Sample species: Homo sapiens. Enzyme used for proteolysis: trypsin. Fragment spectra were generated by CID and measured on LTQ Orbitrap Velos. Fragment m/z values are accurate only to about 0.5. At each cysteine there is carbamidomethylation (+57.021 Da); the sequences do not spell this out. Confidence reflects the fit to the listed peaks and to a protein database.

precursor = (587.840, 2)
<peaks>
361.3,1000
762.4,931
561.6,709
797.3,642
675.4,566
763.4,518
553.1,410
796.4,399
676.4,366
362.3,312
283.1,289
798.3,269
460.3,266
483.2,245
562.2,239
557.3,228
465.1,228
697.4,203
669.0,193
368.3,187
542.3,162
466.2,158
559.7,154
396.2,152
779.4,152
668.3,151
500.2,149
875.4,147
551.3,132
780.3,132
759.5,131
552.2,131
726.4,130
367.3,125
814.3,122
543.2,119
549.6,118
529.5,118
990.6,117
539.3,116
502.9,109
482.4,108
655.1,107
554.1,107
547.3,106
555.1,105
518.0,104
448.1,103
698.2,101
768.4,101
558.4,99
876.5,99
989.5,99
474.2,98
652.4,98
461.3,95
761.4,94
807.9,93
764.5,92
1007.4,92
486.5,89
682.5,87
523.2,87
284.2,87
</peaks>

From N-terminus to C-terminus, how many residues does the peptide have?
Number of residues: 11.

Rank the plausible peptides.
QGNLSSQVPLK[+4.0251]
Probability: 99%

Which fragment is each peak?
361.3: y3, 460.3: y4, 675.4: y6, 762.4: y7, 875.4: y8, 989.5: y9, 500.2: b5, 814.3: b8, 283.1: b3-NH3, 396.2: b4-NH3, 483.2: b5-NH3, 697.4: b7-H2O, 796.4: b8-H2O, 797.3: b8-NH3, 1007.4: b10-NH3, 362.3: y3 iso1, 461.3: y4 iso1, 763.4: y7 iso1, 798.3: b8-NH3 iso1, 876.5: y8 iso1

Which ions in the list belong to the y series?
y3, y4, y6, y7, y8 and y9.

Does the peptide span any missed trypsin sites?
Missed sites: 0.

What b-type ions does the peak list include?
b5 and b8.